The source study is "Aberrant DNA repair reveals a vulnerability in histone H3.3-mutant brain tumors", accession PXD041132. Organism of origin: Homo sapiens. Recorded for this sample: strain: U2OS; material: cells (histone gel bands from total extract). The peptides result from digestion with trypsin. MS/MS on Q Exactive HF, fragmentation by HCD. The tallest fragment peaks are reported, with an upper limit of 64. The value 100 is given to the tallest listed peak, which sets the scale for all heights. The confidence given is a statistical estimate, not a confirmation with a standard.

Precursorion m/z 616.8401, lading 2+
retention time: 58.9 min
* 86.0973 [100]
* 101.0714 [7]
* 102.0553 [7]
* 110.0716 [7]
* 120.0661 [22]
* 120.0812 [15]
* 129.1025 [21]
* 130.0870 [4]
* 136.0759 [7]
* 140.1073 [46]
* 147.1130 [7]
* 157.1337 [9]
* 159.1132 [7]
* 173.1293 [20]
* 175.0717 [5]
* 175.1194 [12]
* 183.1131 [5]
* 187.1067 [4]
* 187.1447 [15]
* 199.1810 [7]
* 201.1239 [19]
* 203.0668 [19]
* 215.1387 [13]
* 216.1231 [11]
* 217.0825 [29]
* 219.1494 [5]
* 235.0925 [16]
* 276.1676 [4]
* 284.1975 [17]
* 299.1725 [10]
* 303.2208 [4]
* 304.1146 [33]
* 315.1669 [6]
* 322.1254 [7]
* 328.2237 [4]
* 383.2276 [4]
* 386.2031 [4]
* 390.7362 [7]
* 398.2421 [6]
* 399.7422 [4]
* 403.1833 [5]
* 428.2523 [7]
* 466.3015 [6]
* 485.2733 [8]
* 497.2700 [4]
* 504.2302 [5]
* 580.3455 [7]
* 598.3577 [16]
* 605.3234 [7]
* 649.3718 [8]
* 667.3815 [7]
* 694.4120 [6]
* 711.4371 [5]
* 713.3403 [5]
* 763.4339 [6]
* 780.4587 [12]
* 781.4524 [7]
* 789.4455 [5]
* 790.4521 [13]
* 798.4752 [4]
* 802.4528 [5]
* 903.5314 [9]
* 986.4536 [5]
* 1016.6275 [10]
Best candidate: VK[+56.0262]NSLLSLSDT
Match confidence: probable, 90%
PTMs: propionylation on K2 | Formula: C53H93N13O20 | Explained intensity: 58% | Cleavages seen: 9 of 10 | From protein: Eukaryotic translation initiation factor 3 subunit M (EIF3M, Q7L2H7) | Location: 364-374
Matched peaks: 86.0973 -> imm. L/I; 102.0553 -> y(1)-H2O+; 120.0661 -> y(1)+; 173.1293 -> int. SL-CO; 175.0717 -> int. SD-CO; 183.1131 -> int. SL-H2O; 201.1239 -> int. SL; 203.0668 -> int. SD; 217.0825 -> y(2)-H2O+; 235.0925 -> y(2)+; 284.1975 -> b(2)+; 299.1725 -> int. K[+56.0262]N; 304.1146 -> y(3)-H2O+; 315.1669 -> int. NSL; 322.1254 -> y(3)+; 386.2031 -> int. K[+56.0262]NS; 390.7362 -> b(7)-H2O++; 398.2421 -> b(3)+; 399.7422 -> b(7)++; 403.1833 -> int. SLSD; 428.2523 -> int. NSLL; 485.2733 -> b(4)+; 504.2302 -> y(5)-H2O+; 580.3455 -> b(5)-H2O+; 598.3577 -> b(5)+; 694.4120 -> b(6)-NH3+; 711.4371 -> b(6)+; 780.4587 -> b(7)-H2O+; 781.4524 -> b(7)-NH3+; 798.4752 -> b(7)+